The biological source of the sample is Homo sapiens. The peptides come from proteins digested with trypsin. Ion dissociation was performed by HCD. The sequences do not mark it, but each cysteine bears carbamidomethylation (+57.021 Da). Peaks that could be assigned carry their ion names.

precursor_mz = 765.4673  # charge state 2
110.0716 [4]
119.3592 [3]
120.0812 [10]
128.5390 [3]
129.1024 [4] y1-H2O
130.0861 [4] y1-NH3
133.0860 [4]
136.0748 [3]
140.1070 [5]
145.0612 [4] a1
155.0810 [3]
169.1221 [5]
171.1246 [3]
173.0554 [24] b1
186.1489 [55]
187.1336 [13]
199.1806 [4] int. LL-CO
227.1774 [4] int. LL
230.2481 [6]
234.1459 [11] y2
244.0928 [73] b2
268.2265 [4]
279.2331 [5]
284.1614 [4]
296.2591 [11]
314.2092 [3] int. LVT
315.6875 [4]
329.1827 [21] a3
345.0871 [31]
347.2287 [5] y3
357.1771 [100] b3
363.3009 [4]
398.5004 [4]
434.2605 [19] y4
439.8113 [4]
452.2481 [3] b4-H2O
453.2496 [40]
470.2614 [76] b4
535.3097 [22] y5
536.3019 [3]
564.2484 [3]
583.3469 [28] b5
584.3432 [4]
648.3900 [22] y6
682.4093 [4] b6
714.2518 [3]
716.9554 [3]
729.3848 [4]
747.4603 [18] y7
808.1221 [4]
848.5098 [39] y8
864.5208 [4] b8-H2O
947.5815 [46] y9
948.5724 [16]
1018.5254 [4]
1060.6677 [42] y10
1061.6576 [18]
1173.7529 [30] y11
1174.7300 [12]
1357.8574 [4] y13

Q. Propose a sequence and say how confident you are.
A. [Carbamyl]-EALLLVTVLTSLSK - highly likely

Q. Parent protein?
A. Fanconi anemia group I protein (FANCI, Q9NVI1), residues 981 to 994.

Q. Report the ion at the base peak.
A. Ion: b3. m/z: 357.1771. Corresponds to the first 3 residues (EAL), charge 1+.

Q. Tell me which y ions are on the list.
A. y2, y3, y4, y5, y6, y7, y8, y9, y10, y11 and y13.

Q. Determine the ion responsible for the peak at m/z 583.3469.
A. m/z: 583.3469 | Ion: b5 | Description: the first 5 residues (EALLL), charge 1+